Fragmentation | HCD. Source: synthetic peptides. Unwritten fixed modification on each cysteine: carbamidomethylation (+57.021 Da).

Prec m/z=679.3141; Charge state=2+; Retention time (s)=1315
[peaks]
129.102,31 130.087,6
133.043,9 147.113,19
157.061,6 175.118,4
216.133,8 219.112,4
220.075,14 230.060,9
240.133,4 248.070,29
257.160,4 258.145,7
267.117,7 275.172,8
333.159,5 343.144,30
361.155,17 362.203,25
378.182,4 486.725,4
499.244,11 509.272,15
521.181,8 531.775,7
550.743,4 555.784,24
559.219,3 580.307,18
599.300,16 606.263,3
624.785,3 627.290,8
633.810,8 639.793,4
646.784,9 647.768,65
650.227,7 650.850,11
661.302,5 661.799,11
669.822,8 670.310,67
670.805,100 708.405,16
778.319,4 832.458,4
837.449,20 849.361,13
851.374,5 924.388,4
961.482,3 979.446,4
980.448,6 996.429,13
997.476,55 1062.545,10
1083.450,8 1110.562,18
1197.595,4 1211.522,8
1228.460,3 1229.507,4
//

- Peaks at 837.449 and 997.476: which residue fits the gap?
  Gap of 160.027 observed, consistent with residue mass 160.031 for cysteine (C) with carbamidomethylation.

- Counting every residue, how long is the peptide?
  Number of residues: 11.

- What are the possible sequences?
  CSICEKAFSQK (prob. 99%)

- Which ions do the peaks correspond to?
  - 670.805: prec-NH3^2
- 670.310: prec-H2O^2
- 997.476: y8
- 129.102: y1-H2O
- 343.144: b3-H2O
- 248.070: b2
- 362.203: y3
- 555.784: y9^2
- 837.449: y7
- 147.113: y1
- 580.307: y5
- 1110.562: y9
- 361.155: b3
- 599.300: y10^2
- 708.405: y6
- 509.272: y4
- 220.075: a2
- 996.429: b8
- 849.361: b7
- 499.244: y8^2
- 230.060: b2-H2O
- 133.043: a1
- 1211.522: b10
- 521.181: b4
- 275.172: y2
- 1083.450: b9
- 258.145: y2-NH3
- 650.227: b5
- 130.087: y1-NH3
- 980.448: y8-NH3
- 333.159: a3
- 257.160: y2-H2O
- 1197.595: y10
- 219.112: internal AF
- 778.319: b6
- 606.263: b10^2

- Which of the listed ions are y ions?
  y1, y2, y3, y4, y5, y6, y7, y8, y9 and y10.

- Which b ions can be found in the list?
  b2, b3, b4, b5, b6, b7, b8, b9 and b10.

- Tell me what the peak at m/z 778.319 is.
  m/z 778.319: b6, the first 6 residues (CSICEK), charge 1+.